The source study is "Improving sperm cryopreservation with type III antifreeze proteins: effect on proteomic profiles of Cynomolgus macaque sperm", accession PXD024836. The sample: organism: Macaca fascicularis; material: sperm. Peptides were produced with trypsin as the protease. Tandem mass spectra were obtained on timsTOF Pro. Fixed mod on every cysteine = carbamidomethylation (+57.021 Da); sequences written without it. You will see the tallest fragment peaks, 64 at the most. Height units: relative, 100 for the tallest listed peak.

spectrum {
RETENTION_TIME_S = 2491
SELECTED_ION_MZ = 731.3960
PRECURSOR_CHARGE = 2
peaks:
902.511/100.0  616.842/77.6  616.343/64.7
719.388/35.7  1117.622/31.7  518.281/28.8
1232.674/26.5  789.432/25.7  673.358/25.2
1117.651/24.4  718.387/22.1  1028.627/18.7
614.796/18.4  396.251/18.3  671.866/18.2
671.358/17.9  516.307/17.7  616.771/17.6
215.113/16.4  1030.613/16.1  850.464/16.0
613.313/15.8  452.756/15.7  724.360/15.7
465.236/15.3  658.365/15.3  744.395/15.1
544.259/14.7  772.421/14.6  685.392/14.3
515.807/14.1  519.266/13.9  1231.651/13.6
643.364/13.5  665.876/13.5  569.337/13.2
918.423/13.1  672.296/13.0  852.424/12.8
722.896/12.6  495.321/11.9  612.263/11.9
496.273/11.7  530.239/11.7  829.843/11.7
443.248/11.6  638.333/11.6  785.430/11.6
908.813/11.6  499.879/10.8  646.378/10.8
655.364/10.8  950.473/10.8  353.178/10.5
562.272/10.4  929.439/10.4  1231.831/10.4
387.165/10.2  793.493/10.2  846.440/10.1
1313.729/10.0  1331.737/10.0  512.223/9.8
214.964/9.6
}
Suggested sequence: MVNSKLATVEELK, 99%
PTMs: none
Formula: C63H112N16O21S
Mass error: -9.2 ppm
Matched intensity: 43%
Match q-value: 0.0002
Marked peaks: y_8-NH3 2+ = 443.248, y_9 2+ = 515.807, y_9 2+ M+1 = 516.307, y_4 = 518.281, y_11 2+ = 616.343, y_11 2+ M+1 = 616.842, b_6-H2O = 655.364, y_12 2+ = 665.876, b_6 = 673.358, y_6 = 718.387, parent-NH3 2+ = 722.896, b_7 = 744.395, y_7-NH3 = 772.421, y_7 = 789.432, y_8 = 902.511, y_9 = 1030.613, y_10 = 1117.651, y_12-NH3 = 1313.729